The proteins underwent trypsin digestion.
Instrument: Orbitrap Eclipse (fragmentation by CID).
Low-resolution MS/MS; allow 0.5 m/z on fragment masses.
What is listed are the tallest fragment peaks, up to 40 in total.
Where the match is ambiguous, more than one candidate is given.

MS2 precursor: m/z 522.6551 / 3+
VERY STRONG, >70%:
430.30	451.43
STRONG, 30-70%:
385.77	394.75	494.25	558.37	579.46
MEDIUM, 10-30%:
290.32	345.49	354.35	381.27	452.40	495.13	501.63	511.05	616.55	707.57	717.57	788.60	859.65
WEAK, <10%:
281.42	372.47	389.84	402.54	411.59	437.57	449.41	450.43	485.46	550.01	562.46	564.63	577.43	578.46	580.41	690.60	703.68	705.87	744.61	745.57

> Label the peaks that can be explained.
mz,ion
451.43,y1 +K(+304.21)
579.46,y2 +Q
290.32,y2++
707.57,y3 +Q
354.35,y3++
389.84,y4++ +A
616.55,b3 +(+304.21)-TPL
717.57,b4 +T
788.60,b5 +A
394.75,b5++
859.65,b6 +A
430.30,b6++
494.25,b7++ +Q
558.37,b8++ +Q
562.46,y2-NH3
690.60,y3-NH3
385.77,b5-H2O++
452.40,y1 isotope
580.41,y2 isotope

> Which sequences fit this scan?
(+304.21)-TPLTAAQQK(+304.21)
Estimated probability: 0.99

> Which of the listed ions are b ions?
b3, b4, b5, b6, b7 and b8.

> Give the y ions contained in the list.
y1, y2, y3 and y4.

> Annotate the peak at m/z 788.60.
At m/z 788.60 the ion is b5, which denotes the first 5 residues (TPLTA), charge 1+.